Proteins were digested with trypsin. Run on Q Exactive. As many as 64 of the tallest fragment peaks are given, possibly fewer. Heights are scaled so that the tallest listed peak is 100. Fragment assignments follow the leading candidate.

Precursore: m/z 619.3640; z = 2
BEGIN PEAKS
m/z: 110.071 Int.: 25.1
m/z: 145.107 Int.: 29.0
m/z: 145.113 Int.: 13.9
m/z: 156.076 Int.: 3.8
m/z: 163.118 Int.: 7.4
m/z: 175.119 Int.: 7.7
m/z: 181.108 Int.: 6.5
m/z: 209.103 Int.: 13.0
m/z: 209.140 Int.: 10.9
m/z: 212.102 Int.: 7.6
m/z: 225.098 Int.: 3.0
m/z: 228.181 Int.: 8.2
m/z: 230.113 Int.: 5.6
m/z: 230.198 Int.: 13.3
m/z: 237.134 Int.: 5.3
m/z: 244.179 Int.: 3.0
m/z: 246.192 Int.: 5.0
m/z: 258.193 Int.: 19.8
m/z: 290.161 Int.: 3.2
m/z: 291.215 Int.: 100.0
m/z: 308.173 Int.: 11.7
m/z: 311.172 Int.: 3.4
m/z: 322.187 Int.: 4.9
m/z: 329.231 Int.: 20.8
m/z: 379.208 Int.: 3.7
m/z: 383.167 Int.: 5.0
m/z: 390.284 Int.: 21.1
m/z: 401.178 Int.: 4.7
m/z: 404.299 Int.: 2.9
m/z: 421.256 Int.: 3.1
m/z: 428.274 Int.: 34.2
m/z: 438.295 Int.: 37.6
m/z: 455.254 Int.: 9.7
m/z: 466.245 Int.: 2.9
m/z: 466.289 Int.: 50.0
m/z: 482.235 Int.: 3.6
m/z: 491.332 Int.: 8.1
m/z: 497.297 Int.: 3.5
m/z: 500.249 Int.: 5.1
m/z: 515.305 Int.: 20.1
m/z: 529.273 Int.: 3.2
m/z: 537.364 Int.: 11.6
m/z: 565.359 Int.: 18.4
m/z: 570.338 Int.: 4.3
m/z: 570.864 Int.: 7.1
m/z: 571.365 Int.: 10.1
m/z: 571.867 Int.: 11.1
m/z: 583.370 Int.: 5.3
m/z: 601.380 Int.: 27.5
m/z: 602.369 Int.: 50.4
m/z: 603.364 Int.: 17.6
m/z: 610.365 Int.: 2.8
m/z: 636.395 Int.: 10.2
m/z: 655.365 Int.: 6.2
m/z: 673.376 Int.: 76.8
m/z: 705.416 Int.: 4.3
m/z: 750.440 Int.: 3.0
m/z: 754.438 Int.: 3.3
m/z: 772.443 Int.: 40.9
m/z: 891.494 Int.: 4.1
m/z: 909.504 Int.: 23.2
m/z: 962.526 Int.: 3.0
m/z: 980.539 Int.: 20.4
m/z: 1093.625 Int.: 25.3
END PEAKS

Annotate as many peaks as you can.
ion	m/z
y1	291.215
y2	428.274
y3	515.305
y5	673.376
y6	772.443
y7	909.504
y7^2+	455.254
y8	980.539
b1	258.193
b2	329.231
b3	466.289
b4	565.359
b5	636.395
y3-18	497.297
y5-18	655.365
y6-18	754.438
y7-18	891.494
y8-18	962.526
b6-18	705.416
a1	230.198
a3	438.295
a4	537.364
prec-18^2+	610.365
int. AH-28	181.108
int. AH	209.103
int. HV-28	209.140
int. SH	225.098
int. HV	237.134
int. AHV	308.173
int. AHVA	379.208
int. ASSH	383.167
imm. H	110.071

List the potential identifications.
(itraq4)-LAHVASSHK(itraq4)
Estimated probability: 99%
Other contenders: -